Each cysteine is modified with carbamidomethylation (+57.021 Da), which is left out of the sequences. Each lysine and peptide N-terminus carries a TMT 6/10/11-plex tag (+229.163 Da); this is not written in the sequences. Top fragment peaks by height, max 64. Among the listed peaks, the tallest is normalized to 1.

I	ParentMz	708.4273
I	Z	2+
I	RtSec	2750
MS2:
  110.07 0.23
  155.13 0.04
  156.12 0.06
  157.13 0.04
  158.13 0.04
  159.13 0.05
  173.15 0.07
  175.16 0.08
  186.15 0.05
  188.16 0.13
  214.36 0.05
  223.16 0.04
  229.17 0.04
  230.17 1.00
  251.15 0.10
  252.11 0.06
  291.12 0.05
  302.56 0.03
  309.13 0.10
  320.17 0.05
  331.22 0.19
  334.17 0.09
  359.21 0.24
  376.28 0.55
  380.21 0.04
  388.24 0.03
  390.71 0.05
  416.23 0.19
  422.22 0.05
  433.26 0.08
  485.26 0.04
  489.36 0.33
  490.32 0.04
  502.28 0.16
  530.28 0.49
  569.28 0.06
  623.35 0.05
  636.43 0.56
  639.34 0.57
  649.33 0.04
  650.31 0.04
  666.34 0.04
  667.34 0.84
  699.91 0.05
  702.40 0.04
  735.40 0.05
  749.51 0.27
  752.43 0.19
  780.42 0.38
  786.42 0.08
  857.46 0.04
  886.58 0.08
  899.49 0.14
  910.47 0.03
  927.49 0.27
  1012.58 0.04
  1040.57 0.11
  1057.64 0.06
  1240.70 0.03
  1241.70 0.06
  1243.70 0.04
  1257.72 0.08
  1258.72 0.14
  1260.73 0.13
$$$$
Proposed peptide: EGNHLFLK, high
Modified residues: only the fixed ones
Molecular formula: C60[13C]8H108N14[15N]2O16
Precursor mass error: +4.4 ppm
Explained intensity: 81%
Cleavages seen: 7 of 7
Protein match: Titin (Ttn, A2ASS6)
Position in protein: 13147-13154
Species: Mus musculus
Observed mass: 1414.840 Da
Marked peaks: 110.07 (H immonium) | 223.16 (internal HL-CO) | 230.17 (intact tag) | 251.15 (internal HL) | 252.11 (internal NH) | 309.13 (internal GNH) | 331.22 (a1) | 334.17 (b4++) | 359.21 (b1) | 376.28 (y1) | 388.24 (a2) | 390.71 (b5++) | 416.23 (b2) | 422.22 (internal GNHL) | 489.36 (y2) | 502.28 (a3) | 530.28 (b3) | 636.43 (y3) | 639.34 (a4) | 649.33 (b4-H2O) | 650.31 (b4-NH3) | 667.34 (b4) | 699.91 (prec-NH3++) | 749.51 (y4) | 752.43 (a5) | 780.42 (b5) | 886.58 (y5) | 899.49 (a6) | 910.47 (b6-NH3) | 927.49 (b6) | 1012.58 (a7) | 1040.57 (b7) | 1057.64 (y7)

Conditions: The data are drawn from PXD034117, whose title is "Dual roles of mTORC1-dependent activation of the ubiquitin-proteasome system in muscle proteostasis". Biological source: Mus musculus. Experimental condition: material: skeletal muscle. The digest was prepared with trypsin. The mass spectrometer was Q Exactive HF.